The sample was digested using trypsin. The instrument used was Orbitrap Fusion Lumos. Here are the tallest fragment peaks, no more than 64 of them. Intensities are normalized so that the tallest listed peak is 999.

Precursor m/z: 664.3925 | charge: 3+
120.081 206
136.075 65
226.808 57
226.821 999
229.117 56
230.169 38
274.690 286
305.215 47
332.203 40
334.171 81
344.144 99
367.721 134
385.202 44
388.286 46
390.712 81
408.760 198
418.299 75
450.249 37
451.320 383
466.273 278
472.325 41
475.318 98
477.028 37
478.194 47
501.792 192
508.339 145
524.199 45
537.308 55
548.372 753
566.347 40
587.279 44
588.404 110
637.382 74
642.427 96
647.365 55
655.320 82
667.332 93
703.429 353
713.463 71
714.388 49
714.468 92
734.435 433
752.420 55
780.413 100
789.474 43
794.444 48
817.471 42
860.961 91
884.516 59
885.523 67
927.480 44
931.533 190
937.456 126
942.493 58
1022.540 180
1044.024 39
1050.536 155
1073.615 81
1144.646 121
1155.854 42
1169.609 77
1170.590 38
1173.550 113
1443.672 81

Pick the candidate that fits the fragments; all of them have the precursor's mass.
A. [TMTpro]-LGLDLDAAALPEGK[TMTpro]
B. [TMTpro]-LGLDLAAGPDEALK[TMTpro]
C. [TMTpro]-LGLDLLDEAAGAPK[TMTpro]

A; [TMTpro]-LGLDLDAAALPEGK[TMTpro].

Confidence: firm
Peak assignments: 451.320 [y1+], 508.339 [y2+], 637.382 [y3+], 734.435 [y4+], 367.721 [y4++], 418.299 [b1+], 475.318 [b2+], 588.404 [b3+], 703.429 [b4+], 931.533 [b6+], 1073.615 [b8+], 1144.646 [b9+], 344.144 [internal DLD], 305.215 [tag ion]